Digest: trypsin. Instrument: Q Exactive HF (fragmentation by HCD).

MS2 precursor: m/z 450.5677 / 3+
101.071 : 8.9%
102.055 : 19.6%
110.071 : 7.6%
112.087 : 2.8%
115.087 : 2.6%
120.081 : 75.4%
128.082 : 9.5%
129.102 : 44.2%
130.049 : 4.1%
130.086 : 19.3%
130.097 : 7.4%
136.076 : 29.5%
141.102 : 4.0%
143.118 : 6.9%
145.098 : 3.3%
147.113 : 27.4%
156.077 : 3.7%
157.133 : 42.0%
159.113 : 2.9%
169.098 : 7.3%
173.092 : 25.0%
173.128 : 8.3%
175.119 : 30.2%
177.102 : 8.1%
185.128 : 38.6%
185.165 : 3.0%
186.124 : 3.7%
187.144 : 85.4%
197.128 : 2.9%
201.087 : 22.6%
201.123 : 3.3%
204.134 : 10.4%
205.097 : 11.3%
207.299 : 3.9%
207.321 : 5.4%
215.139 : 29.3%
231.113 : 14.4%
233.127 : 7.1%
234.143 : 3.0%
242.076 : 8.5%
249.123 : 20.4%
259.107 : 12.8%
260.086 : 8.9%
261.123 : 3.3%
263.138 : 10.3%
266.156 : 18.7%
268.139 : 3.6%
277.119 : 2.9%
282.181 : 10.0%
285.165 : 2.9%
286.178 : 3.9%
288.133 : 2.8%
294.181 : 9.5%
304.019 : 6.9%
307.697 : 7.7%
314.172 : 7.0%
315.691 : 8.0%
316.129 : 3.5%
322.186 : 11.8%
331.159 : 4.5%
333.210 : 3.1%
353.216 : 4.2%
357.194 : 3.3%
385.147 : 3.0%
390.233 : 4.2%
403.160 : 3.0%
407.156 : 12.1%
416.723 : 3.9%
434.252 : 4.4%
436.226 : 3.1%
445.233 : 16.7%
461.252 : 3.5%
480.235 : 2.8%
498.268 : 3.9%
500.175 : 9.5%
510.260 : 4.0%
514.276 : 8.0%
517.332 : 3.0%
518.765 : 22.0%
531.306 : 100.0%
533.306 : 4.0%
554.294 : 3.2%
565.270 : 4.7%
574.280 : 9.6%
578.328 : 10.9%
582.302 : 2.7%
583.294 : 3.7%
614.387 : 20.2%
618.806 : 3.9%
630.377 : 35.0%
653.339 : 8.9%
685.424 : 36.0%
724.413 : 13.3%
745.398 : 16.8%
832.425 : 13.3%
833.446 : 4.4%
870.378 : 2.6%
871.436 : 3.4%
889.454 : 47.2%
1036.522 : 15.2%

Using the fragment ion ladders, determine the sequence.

The precursor at m/z 450.5677 with charge 3+ has a neutral mass of 1348.681 Da.

y ions read from the C-terminal end; the starting point is water plus a proton (19.018):
y1 175.119: +156.101 = R
y3 434.252: +259.133 = a gap (could be K + M, in either order)
y4 531.306: +97.054 = P
y5 630.377: +99.071 = V
y6 745.398: +115.021 = D
y7 832.425: +87.027 = S
y8 889.454: +57.029 = G
y9 1036.522: +147.068 = F
Spacing between the final y ion and MH+: 313.17 = a stretch of undetermined residues

Beginning at a proton (1.007), read the b ions from the N-terminus:
b2 185.128: +184.121 = a gap (could be A + L/I, in either order)
b3 314.172: +129.044 = E

Sequence with mass gaps: <gap 184.121>EFGSDVP<gap 259.133>R.

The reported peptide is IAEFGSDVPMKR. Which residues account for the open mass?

IA weighs 184.121, for the gap of 184.121.
MK weighs 259.135, for the gap of 259.133.
The peptide's calculated mass is 1348.681 Da.

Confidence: 0.99
Annotation: 175.119 y1 +R | 434.252 y3 +MK | 531.306 y4 +P | 266.156 y4 2+ | 630.377 y5 +V | 315.691 y5 2+ | 745.398 y6 +D | 832.425 y7 +S | 416.723 y7 2+ | 889.454 y8 +G | 445.233 y8 2+ | 1036.522 y9 +F | 518.765 y9 2+ | 583.294 y10 2+ +E | 618.806 y11 2+ +A | 185.128 b2 +IA | 314.172 b3 +E | 514.276 y4-NH3 | 871.436 y8-H2O | 436.226 y8-H2O 2+ | 510.260 y9-NH3 2+ | 574.280 y10-H2O 2+ | 157.133 a2 | 286.178 a3 | 173.092 int(AE-CO) | 177.102 int(FG-CO) | 197.128 int(VP) | 201.087 int(AE) | 205.097 int(FG) | 242.076 int(GSD-H2O) | 249.123 int(EF-CO) | 259.107 int(EF-H2O) | 260.086 int(GSD) | 277.119 int(EF) | 357.194 int(PMK) | 407.156 int(FGSD) | 102.055 E immonium | 112.087 R-NH3 immonium | 120.081 F immonium